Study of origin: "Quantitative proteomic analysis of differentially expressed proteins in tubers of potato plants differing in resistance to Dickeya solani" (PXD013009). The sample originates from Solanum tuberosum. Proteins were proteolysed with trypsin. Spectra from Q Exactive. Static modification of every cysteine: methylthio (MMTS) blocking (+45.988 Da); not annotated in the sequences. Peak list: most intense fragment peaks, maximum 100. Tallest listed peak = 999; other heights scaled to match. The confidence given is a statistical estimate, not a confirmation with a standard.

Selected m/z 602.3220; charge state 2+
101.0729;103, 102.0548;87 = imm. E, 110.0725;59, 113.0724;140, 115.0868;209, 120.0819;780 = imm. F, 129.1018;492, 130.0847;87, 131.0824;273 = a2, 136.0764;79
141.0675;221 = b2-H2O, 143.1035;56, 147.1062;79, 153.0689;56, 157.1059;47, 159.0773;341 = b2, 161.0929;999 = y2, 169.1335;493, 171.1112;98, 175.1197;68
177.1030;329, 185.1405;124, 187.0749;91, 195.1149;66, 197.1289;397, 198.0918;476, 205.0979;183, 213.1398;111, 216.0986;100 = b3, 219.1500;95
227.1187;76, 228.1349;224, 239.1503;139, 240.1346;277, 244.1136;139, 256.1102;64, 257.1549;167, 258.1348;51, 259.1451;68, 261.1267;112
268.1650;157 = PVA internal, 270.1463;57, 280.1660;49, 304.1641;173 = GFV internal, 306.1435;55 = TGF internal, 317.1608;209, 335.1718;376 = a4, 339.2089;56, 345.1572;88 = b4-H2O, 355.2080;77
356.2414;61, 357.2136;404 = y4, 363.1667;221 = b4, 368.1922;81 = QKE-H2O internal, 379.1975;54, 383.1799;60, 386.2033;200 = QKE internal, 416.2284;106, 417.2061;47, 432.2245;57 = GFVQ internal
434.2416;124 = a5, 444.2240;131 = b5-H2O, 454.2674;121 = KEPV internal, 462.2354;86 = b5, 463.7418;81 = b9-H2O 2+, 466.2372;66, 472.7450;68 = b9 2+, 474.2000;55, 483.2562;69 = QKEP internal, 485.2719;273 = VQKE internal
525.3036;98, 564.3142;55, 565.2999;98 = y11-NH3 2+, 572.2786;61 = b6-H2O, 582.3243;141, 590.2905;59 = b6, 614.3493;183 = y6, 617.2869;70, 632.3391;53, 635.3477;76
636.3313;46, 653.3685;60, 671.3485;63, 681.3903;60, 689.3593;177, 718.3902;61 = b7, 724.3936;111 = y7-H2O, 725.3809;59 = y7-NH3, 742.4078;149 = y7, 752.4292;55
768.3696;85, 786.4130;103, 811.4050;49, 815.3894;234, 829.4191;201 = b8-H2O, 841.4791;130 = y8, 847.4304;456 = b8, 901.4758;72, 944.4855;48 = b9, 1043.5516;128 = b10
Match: GTGFVQKEPVAA
Certainty: 0.99
Modified residues: none
Chemical formula: C54H86N14O17
Theoretical neutral mass: 1202.6295 Da
Precursor mass error: -0.1 ppm
Cleavages seen: 9 of 11
Protein match: malate dehydrogenase (LOC102598930, M1BPZ5)
Location: 401-412
Taxon: Solanum tuberosum
Precursor neutral mass: 1202.629 Da